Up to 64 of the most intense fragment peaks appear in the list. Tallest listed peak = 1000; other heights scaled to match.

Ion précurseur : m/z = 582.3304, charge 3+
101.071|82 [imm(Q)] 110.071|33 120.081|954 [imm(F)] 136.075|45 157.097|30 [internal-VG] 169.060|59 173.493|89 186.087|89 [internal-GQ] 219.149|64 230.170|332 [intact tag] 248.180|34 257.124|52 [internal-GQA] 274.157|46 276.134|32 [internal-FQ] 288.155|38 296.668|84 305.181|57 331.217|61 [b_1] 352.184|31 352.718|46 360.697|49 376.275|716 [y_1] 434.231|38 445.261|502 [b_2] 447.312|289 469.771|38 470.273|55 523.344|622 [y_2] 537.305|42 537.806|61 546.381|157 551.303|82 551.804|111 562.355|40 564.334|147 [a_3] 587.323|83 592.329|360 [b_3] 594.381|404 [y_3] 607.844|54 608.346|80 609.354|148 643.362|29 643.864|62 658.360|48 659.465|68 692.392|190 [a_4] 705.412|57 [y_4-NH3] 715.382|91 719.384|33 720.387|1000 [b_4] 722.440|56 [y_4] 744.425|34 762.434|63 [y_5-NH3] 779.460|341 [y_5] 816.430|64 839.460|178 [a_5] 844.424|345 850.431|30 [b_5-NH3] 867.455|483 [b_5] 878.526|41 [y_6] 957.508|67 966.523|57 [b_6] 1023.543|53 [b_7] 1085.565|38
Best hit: [TMT6plex]-TNFQFVGQAFK[TMT6plex], 99%
Modifications: a TMT 6/10/11-plex tag on the N-terminus and a TMT 6/10/11-plex tag on K11
Chemical formula: C77[13C]8H127N17[15N]2O20
Monoisotopic mass: 1743.9714 Da
Error: -1.2 ppm
Bond coverage: 10 of 10
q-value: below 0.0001
Neutral mass: 1743.969 Da
Order not shown by the fragments: none
Likely interfering peptide: [TMT6plex]-LEDAGEIQLVAK[TMT6plex]/3 at m/z 582.01, with 447.312 y_2 | 546.381 y_3 | 587.323 b_3 | 658.360 b_4 | 659.465 y_4 | 715.382 b_5 | 844.424 b_6 | 957.508 b_7 | 1085.565 b_8

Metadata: Biological source: Sus scrofa domesticus. The sample: strain: Large White; material: myocardial tissue. enzyme=trypsin. The mass spectrometer used was Orbitrap Fusion, with HCD as the fragmentation method.